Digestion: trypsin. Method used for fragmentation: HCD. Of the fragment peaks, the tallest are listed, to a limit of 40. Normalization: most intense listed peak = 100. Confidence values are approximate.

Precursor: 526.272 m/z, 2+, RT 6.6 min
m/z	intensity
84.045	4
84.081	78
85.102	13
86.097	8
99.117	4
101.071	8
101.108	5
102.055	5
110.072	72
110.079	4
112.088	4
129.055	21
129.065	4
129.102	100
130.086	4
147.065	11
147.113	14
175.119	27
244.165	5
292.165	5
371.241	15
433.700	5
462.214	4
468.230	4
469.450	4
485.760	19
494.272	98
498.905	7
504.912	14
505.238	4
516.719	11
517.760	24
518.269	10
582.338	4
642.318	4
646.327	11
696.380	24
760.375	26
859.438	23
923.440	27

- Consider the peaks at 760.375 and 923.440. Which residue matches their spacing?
  The residue mass of tyrosine (Y) is 163.063, which matches the gap of 163.065.

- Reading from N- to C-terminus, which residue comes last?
  Residue: arginine (R).

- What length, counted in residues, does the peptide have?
  It has 8 residues.

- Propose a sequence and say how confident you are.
  KYNQM(ox)PVR - almost certain

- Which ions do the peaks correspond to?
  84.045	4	immonium Q-NH3
84.081	78	immonium K-NH3
85.102	13	none
86.097	8	none
99.117	4	none
101.071	8	immonium Q
101.108	5	a1
102.055	5	none
110.072	72	none
110.079	4	none
112.088	4	immonium R-NH3
129.055	21	none
129.065	4	none
129.102	100	none
130.086	4	none
147.065	11	none
147.113	14	none
175.119	27	y1
244.165	5	none
292.165	5	b2
371.241	15	y3
433.700	5	none
462.214	4	none
468.230	4	none
469.450	4	none
485.760	19	none
494.272	98	parent-CH4SO++
498.905	7	none
504.912	14	none
505.238	4	none
516.719	11	none
517.760	24	parent-NH3++
518.269	10	none
582.338	4	y5-CH4SO
642.318	4	none
646.327	11	y5
696.380	24	y6-CH4SO
760.375	26	y6
859.438	23	y7-CH4SO
923.440	27	y7

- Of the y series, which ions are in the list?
  y1, y3, y5, y6 and y7.

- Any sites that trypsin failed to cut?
  1 altogether: after K1.